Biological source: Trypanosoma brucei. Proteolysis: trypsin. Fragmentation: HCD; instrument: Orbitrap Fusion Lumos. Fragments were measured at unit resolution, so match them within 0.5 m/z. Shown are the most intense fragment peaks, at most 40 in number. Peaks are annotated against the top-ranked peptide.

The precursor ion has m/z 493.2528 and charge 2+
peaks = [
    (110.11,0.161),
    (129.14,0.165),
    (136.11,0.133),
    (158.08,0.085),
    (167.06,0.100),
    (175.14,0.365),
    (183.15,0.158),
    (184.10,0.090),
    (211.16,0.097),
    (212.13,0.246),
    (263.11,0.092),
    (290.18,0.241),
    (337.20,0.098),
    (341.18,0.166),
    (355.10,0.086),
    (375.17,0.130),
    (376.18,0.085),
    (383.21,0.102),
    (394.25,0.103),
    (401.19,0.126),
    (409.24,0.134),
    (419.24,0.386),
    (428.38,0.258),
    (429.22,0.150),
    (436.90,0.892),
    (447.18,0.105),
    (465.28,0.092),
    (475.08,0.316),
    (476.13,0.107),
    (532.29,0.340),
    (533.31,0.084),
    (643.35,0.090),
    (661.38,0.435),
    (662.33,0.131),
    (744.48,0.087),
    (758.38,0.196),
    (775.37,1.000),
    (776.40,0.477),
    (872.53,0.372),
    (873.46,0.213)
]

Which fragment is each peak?
175.14: y1 +R; 290.18: y2 +D; 419.24: y3 +E; 532.29: y4 +L; 661.38: y5 +E; 775.37: y6 +N; 872.53: y7 +P; 436.90: y7²⁺; 211.16: b2 +LP; 158.08: y1-NH3; 401.19: y3-H2O; 643.35: y5-H2O; 758.38: y6-NH3; 183.15: a2; 533.31: y4+i; 662.33: y5+i; 776.40: y6+i; 873.46: y7+i

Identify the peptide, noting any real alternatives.
LPNELEDR (confident)

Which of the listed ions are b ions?
b2.

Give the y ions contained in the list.
y1, y2, y3, y4, y5, y6 and y7.

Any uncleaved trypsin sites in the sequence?
None present.

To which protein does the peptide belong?
Reiske iron-sulfur protein, mitochondrial (Tb09.211.4700, Q38D40), residues 122 to 129.